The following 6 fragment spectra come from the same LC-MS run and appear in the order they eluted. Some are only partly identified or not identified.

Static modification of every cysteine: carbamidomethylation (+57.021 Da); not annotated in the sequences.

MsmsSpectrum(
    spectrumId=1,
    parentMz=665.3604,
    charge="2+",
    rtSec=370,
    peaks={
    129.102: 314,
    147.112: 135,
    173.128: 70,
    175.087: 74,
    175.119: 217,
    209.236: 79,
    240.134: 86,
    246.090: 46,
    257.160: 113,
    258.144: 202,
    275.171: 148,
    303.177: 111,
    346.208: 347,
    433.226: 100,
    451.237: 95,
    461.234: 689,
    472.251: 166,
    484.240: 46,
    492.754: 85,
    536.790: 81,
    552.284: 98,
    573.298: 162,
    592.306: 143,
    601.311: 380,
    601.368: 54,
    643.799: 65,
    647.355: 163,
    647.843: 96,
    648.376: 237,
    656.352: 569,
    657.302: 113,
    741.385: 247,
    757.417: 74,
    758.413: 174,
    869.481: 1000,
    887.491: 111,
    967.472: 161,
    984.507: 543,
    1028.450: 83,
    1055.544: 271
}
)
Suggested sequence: SIRDTPAKN(+0.98)AQK
Confidence: very high
Modified residues: deamidation on N9
Elemental formula: C55H96N18O20
Share of listed intensity explained: 67%
Observed mass: 1328.706 Da
Order not shown by the fragments: S1-D4, P6-A7
Assignments:
y1-H2O: 129.102
y1: 147.112
a2: 173.128
y2-H2O: 257.160
y2-NH3: 258.144
y2: 275.171
y3: 346.208
y4: 461.234
b4: 472.251
b9-NH3^2: 484.240
b9^2: 492.754
b5: 573.298
b11^2: 592.306
precursor-H2O^2: 656.352
b7: 741.385
y7: 757.417
b8: 869.481
b9: 984.507
b10: 1055.544

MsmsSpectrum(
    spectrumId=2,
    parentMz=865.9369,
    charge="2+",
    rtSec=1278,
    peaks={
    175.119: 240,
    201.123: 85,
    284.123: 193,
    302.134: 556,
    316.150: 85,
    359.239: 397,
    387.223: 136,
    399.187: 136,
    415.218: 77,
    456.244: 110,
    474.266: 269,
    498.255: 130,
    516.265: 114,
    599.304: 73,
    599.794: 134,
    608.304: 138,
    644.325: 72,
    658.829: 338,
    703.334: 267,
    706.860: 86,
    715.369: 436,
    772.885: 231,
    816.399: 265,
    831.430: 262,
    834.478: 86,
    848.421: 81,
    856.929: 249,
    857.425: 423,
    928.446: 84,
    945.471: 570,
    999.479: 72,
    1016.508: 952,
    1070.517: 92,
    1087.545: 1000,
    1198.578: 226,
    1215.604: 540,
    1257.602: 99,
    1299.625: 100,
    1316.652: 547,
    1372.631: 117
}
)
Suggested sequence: VSDLTQAANKNN(+0.98)DALR
Confidence: high
Alternatives: VSDLTQAANKN(+0.98)NDALR [very low]
Modified residues: deamidation on N12
Elemental formula: C70H119N23O28
Share of listed intensity explained: 91%
Observed mass: 1729.859 Da
Order not shown by the fragments: N11-N12, A14-L15
Assignments (first sequence):
y1: 175.119
b3-H2O: 284.123
b3: 302.134
int(SDL): 316.150
y3: 359.239
a4: 387.223
b4: 415.218
y4: 474.266
b5-H2O: 498.255
b5: 516.265
y11-H2O^2: 599.304
y11-NH3^2: 599.794
y11^2: 608.304
b6: 644.325
y12^2: 658.829
y6: 703.334
y13-NH3^2: 706.860
y14^2: 772.885
y15^2: 816.399
y7: 831.430
precursor-H2O^2: 856.929
precursor-NH3^2: 857.425
y8-NH3: 928.446
y8: 945.471
y9-NH3: 999.479
y9: 1016.508
y10-NH3: 1070.517
y10: 1087.545
y11-NH3: 1198.578
y11: 1215.604
b12: 1257.602
y12-NH3: 1299.625
y12: 1316.652
b13: 1372.631

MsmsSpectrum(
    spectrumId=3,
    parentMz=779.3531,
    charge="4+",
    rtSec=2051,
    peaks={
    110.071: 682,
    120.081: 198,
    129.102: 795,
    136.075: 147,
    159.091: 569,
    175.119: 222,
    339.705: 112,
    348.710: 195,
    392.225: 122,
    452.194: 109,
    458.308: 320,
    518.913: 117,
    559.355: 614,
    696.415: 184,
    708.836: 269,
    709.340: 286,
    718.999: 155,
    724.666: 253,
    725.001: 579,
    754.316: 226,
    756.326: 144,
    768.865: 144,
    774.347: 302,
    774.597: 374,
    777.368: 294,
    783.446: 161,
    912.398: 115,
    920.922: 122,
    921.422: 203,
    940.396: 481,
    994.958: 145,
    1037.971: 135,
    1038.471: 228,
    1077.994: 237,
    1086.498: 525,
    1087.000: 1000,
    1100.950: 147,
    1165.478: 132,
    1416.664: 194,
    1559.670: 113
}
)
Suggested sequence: KYCSGTGWPSFSEAHGTSGSDESHTGILR via the M+3 peak
Confidence: high
Modified residues: only the fixed ones
Elemental formula: C132H195N39O47S
Share of listed intensity explained: 83%
Observed mass: 3113.383 Da (M+3 peak)
Order not shown by the fragments: K1-C3, S4-G7, S10-F11, S12-A14, G16-E22, G26-L28
Assignments:
imm. H: 110.071
imm. F: 120.081
imm. Y: 136.075
imm. W: 159.091
y1: 175.119
y6-H2O^2: 339.705
y6^2: 348.710
y7^2: 392.225
b3: 452.194
y4: 458.308
y5: 559.355
y6: 696.415
y14^2: 708.836
y14^2+i: 709.340
y21^3: 724.666
y21^3+i: 725.001
b7: 754.316
precursor-NH3^4: 774.347
precursor-NH3^4+i: 774.597
y15^2: 777.368
y7: 783.446
a8: 912.398
y18^2: 920.922
y18^2+i: 921.422
b8: 940.396
y20^2: 1037.971
y20^2+i: 1038.471
y21-NH3^2: 1077.994
y21^2: 1086.498
y21^2+i: 1087.000
y14: 1416.664

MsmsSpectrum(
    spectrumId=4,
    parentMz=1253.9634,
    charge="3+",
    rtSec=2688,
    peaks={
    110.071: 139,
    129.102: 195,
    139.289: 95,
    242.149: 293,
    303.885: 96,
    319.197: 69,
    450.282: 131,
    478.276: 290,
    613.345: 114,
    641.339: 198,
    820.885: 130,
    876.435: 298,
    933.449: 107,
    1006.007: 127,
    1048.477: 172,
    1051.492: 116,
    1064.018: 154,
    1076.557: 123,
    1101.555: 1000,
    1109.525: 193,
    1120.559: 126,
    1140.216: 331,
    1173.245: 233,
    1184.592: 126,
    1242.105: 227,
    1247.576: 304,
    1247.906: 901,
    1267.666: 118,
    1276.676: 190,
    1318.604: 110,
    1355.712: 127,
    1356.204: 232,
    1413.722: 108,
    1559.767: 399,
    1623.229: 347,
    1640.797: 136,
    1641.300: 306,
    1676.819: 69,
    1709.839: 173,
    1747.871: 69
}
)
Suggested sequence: IQVHYYEDGNVQ(+0.98)LVSHKDIQDSLTVSNEVQTAK via the M+1 peak
Confidence: low
Alternatives: IQVHYYEDGNVQLVSHKDIQDSLTVSNEVQTAK via the M+2 peak [very low]
Observed mass: 3758.868 Da (M+1 peak)
Assignments (first sequence):
imm. H: 110.071
y1-H2O: 129.102
b2: 242.149
y3: 319.197
a4: 450.282
b4: 478.276
a5: 613.345
b5: 641.339
y8: 876.435
b7: 933.449
b8: 1048.477
b18^2: 1064.018
y10: 1076.557
b19^2: 1120.559
y30^3: 1140.216
y31^3: 1173.245
b20^2: 1184.592
b21^2: 1242.105
y12: 1276.676
b11: 1318.604
y25^2: 1356.204
y26^2: 1413.722
y28^2: 1559.767
y29^2: 1641.300
y30^2: 1709.839
y16: 1747.871

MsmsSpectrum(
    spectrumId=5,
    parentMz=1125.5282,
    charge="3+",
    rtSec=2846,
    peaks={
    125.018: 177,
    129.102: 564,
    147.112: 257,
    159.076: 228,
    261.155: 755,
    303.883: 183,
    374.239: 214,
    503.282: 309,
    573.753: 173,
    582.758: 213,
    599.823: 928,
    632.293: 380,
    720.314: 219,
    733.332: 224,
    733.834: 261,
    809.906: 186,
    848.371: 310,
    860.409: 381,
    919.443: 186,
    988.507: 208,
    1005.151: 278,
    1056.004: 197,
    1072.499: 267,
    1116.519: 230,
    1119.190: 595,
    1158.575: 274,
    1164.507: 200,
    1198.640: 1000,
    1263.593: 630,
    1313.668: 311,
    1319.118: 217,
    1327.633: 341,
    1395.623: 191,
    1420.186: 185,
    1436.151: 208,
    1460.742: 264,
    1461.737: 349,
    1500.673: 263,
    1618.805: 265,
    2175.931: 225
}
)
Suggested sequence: SASDSSGKQSTQVMAASMSAFDPLKNQDEINK via the M+2 peak
Confidence: very high
Modified residues: none
Elemental formula: C138H226N40O54S2
Share of listed intensity explained: 68%
Observed mass: 3373.563 Da (M+2 peak)
Order not shown by the fragments: S1-A2, S3-K8, S10-Q12, M14-A15, A16-M18, S19-A20, P23-L24, N26-D28
Assignments:
y1-H2O: 129.102
y1: 147.112
b2: 159.076
y2: 261.155
y3: 374.239
y4: 503.282
b12-H2O^2: 573.753
b12^2: 582.758
y10^2: 599.823
b13^2: 632.293
b8: 720.314
b15^2: 733.332
b15^2+i: 733.834
y14^2: 809.906
b9: 848.371
y7: 860.409
y8: 988.507
precursor-NH3^3: 1119.190
b12: 1164.507
y10: 1198.640
y11: 1313.668
y12: 1460.742
y12+i: 1461.737
y14: 1618.805

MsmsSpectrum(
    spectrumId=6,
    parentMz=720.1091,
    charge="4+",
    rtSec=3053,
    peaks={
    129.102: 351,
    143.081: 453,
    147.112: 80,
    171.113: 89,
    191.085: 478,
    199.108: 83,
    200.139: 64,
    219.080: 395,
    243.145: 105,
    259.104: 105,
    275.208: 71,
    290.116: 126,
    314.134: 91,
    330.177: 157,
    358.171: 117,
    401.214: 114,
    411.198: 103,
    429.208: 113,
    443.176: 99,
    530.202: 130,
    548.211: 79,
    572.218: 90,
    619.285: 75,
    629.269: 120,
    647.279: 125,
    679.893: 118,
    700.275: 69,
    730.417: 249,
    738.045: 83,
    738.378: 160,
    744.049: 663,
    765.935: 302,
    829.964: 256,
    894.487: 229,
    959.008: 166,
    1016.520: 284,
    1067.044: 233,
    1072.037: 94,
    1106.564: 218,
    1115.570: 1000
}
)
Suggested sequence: SMASGGGVPTDEEQATGLEREIMLAAKK via the M+1 peak
Confidence: very high
Modified residues: none
Elemental formula: C119H202N34O44S2
Share of listed intensity explained: 88%
Observed mass: 2876.407 Da (M+1 peak)
Order not shown by the fragments: S1-M2, S4-G7, G17-A26
Assignments:
y1-H2O: 129.102
int(AA): 143.081
y1: 147.112
int(GL): 171.113
a2: 191.085
int(PT): 199.108
int(AK): 200.139
b2: 219.080
int(SGGG): 259.104
y2: 275.208
b3: 290.116
int(PTD): 314.134
int(QATG): 358.171
int(PTDE): 443.176
b7-H2O: 530.202
b7: 548.211
int(PTDEE): 572.218
a8: 619.285
b8-H2O: 629.269
b8: 647.279
y12^2: 679.893
int(PTDEEQ): 700.275
y13^2: 730.417
y20^3: 744.049
y14^2: 765.935
y15^2: 829.964
y16^2: 894.487
y17^2: 959.008
y18^2: 1016.520
y19^2: 1067.044
y20-H2O^2: 1106.564
y20^2: 1115.570

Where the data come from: The sample comes from Homo sapiens. Experimental condition: material: right atrium biopsy; clinical group: mitral valve regurgitation; fraction: 8. Proteins were subjected to digestion with trypsin. Fragmentation: HCD; instrument: Q Exactive.